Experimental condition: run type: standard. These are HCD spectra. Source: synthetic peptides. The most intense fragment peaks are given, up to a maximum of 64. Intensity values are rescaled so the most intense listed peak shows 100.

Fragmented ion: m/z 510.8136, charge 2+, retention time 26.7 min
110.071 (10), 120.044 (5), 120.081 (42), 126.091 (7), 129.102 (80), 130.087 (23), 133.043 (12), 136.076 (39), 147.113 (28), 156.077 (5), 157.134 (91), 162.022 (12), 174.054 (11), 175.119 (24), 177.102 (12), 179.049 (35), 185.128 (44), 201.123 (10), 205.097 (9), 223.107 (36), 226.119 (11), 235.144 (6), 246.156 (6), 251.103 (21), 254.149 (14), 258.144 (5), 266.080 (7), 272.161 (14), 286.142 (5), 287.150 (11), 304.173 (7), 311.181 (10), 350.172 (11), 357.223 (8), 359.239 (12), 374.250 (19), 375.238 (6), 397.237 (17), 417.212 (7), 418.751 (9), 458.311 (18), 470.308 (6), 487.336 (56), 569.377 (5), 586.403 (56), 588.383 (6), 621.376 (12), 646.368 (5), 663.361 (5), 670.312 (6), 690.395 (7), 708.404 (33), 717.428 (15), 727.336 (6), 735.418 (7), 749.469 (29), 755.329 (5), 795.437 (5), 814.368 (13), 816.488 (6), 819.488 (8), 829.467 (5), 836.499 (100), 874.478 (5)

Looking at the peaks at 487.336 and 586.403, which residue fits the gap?
The two peaks differ by 99.067; this matches valine (V), residue mass 99.068.

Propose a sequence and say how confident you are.
ALSYVLARK (0.99)

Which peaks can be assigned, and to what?
147.113 y1, 374.250 y3, 487.336 y4, 586.403 y5, 749.469 y6, 375.238 y6++, 836.499 y7, 418.751 y7++, 185.128 b2, 272.161 b3, 129.102 y1-H2O, 130.087 y1-NH3, 357.223 y3-NH3, 470.308 y4-NH3, 569.377 y5-NH3, 254.149 b3-H2O, 417.212 b4-H2O, 157.134 a2, 201.123 internal-LS, 223.107 internal-SY-CO, 251.103 internal-SY, 350.172 internal-SYV, 136.076 imm(Y)